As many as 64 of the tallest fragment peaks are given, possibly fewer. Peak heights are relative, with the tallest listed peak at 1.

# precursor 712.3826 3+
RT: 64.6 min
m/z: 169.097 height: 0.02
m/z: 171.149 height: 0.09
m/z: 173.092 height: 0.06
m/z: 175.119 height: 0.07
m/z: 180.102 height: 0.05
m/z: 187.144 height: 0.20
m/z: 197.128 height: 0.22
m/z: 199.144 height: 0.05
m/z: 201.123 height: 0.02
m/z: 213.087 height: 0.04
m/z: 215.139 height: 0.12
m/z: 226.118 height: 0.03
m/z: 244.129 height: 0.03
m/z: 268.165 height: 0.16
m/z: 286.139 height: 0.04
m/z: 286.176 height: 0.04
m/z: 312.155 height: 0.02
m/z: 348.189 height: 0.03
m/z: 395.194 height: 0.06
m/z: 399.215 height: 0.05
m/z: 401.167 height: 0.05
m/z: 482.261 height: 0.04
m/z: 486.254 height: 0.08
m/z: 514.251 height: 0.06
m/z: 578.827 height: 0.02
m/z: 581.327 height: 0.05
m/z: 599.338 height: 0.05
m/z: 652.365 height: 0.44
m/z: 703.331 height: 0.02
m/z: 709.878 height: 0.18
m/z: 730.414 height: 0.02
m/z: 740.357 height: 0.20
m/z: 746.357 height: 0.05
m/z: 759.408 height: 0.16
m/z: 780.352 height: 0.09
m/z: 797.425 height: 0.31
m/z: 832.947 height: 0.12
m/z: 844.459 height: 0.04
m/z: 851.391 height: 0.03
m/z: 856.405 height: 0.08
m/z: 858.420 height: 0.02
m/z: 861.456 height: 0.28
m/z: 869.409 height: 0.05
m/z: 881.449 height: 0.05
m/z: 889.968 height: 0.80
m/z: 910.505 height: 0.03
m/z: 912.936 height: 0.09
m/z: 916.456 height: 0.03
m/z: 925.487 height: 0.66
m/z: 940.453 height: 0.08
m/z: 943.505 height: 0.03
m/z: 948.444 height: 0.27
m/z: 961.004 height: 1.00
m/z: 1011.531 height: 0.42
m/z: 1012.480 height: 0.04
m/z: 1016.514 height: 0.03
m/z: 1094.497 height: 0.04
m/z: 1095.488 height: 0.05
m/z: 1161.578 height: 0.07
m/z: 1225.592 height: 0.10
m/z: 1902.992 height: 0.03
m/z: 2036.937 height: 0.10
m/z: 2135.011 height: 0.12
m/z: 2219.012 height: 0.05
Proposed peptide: ITAAGGFVDFGRVNGNLALSR
Posterior probability: 99%
Calculated monoisotopic mass: 2134.1283 Da; Precursor mass error: -1.1 ppm; Share of listed intensity explained: 65%; Bond coverage: 13 of 20; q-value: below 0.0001; Measured neutral mass: 2134.126 Da; Stretches of unproven order: G11-V13, G15-S20
Peak assignments: y19^2 at 961.00 | y17^2 at 889.97 | y18^2 at 925.49 | y12^2 at 652.37 | y20^2 at 1011.53 | y16^2 at 861.46 | b2-H2O at 197.13 | a2 at 187.14 | y13^2 at 709.88 | b3-H2O at 268.17 | y14^2 at 759.41 | y15^2 at 832.95 | b2 at 215.14 | y1 at 175.12 | int(TA) at 173.09 | y17-NH3^2 at 881.45 | y8 at 844.46 | b3 at 286.18 | y19-H2O at 1902.99 | int(TAA) at 244.13 | int(TAA-H2O) at 226.12 | int(LS) at 201.12 | y7 at 730.41 | y11^2 at 578.83
Apparently also in the isolation window: DIDGLLPPGGGGSLR (2+), giving b4 at 401.17 | b5 at 514.25 | y9 at 797.43 | y10 at 910.51

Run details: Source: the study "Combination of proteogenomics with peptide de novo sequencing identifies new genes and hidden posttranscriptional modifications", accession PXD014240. Species sampled: Sordaria macrospora. Conditions of this sample: strain: R19027 (wild type); genotype: wild type; genome: PRJNA391581; material: mycelium; time: 7 days; medium: BMM liquid medium; method: trypsin digestion, pH 8. The proteins had been digested by trypsin.